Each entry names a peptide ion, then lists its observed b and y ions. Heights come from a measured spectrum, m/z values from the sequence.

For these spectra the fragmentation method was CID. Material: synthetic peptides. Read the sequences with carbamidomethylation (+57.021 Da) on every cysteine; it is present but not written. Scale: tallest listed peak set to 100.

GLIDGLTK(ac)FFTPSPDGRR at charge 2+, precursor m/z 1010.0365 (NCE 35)
388.24/13 (y3); 670.38/1 (b7);
675.35/1 (y11(2+)); 725.88/2 (y12(2+));
784.41/1 (y7); 810.93/100 (y14(2+));
840.48/2 (b8); 868.44/6 (y15(2+));
924.98/1 (y16(2+)); 981.53/3 (y17(2+));
987.55/18 (b9); 1134.62/1 (b10);
1235.67/2 (b11); 1332.72/2 (b12);
1631.83/5 (b15); 1844.95/2 (b17)

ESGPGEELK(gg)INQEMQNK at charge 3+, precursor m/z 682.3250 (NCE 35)
217.08/2 (b2); 261.16/23 (y2);
325.15/3 (y5(2+)); 371.16/10 (b4);
389.21/24 (y3); 428.18/5 (b5);
446.20/42 (y7(2+)); 502.75/30 (y8(2+));
520.25/52 (y4); 521.25/20 (b9(2+));
557.22/4 (b6); 577.79/5 (b10(2+));
623.81/51 (y9(2+)); 634.81/13 (b11(2+));
649.30/62 (y5); 686.26/3 (b7);
698.84/7 (b12(2+)); 744.88/100 (y11(2+));
763.36/15 (b13(2+)); 777.36/46 (y6);
799.35/9 (b8); 809.40/12 (y12(2+));
828.88/7 (b14(2+)); 837.91/18 (y13(2+));
886.44/18 (y14(2+)); 891.40/70 (y7);
892.91/26 (b15(2+)); 914.95/32 (y15(2+));
949.93/6 (b16(2+)); 958.46/7 (y16(2+));
1004.48/26 (y8); 1041.48/5 (b9);
1154.57/3 (b10)

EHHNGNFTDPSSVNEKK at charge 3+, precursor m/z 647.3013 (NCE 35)
267.11/9 (b2); 275.21/6 (y2);
396.22/3 (y7(2+)); 404.25/5 (y3);
418.68/3 (b7(2+)); 444.74/100 (y8(2+));
469.20/5 (b8(2+)); 502.26/8 (y9(2+));
518.21/15 (b4); 526.71/15 (b9(2+));
552.78/6 (y10(2+)); 575.23/2 (b5);
617.36/5 (y5); 618.76/3 (b11(2+));
626.31/5 (y11(2+)); 689.28/1 (b6);
704.39/8 (y6); 711.85/7 (y13(2+));
768.87/11 (y14(2+)); 791.43/7 (y7);
833.35/6 (b15(2+)); 836.34/2 (b7);
837.40/68 (y15(2+)); 888.48/39 (y8);
897.40/3 (b16(2+)); 937.39/1 (b8);
1003.51/10 (y9); 1052.42/18 (b9);
1104.55/3 (y10)

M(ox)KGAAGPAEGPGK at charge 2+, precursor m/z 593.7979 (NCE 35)
204.13/1 (y2); 266.63/2 (b6(2+));
276.14/20 (b2); 301.19/5 (y3);
315.16/3 (b7(2+)); 328.17/2 (y7(2+));
333.16/7 (b3); 358.21/29 (y4);
404.20/13 (b4); 475.23/20 (b5);
487.25/7 (y5); 492.23/2 (b11(2+));
520.28/7 (y12(2+)); 532.25/10 (b6);
558.29/3 (y6); 655.34/18 (y7);
700.34/4 (b8); 712.36/60 (y8);
783.40/45 (y9); 829.39/23 (b9);
854.44/19 (y10); 886.41/7 (b10);
911.46/100 (y11); 1039.55/3 (y12);
1040.48/4 (b12)

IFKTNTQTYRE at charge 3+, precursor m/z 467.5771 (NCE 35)
148.06/5 (y1); 234.12/4 (y3(2+));
261.16/16 (b2); 284.64/2 (y4(2+));
304.16/3 (y2); 348.67/3 (y5(2+));
353.20/5 (b6(2+)); 389.25/3 (b3);
399.19/4 (y6(2+)); 417.23/13 (b7(2+));
456.21/86 (y7(2+)); 506.74/4 (y8(2+));
549.28/2 (b9(2+)); 568.27/40 (y4);
570.79/86 (y9(2+)); 604.35/6 (b5);
627.34/58 (b10(2+)); 644.32/100 (y10(2+));
696.33/5 (y5); 705.39/3 (b6);
833.45/1 (b7); 1012.47/1 (y8)

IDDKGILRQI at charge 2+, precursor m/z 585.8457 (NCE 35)
229.12/3 (b2); 260.16/2 (y2);
344.15/6 (b3); 414.28/32 (y7(2+));
416.26/16 (y3); 456.27/3 (b8(2+));
472.24/100 (b4); 520.30/21 (b9(2+));
529.26/84 (b5); 642.35/20 (b6);
699.45/66 (y6); 755.43/6 (b7);
827.55/4 (y7); 911.53/6 (b8);
942.57/4 (y8); 1039.59/1 (b9);
1057.60/1 (y9)

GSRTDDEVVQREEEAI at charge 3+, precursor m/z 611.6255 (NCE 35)
203.14/2 (y2); 332.18/1 (y3);
430.69/2 (b8(2+)); 480.23/3 (b9(2+));
487.25/1 (y8(2+)); 544.25/6 (b10(2+));
590.27/2 (y5); 622.30/3 (b11(2+));
686.83/4 (b12(2+)); 746.37/1 (y6);
751.35/15 (b13(2+)); 815.87/47 (b14(2+));
851.39/100 (b15(2+)); 860.37/2 (b8);
874.43/2 (y7)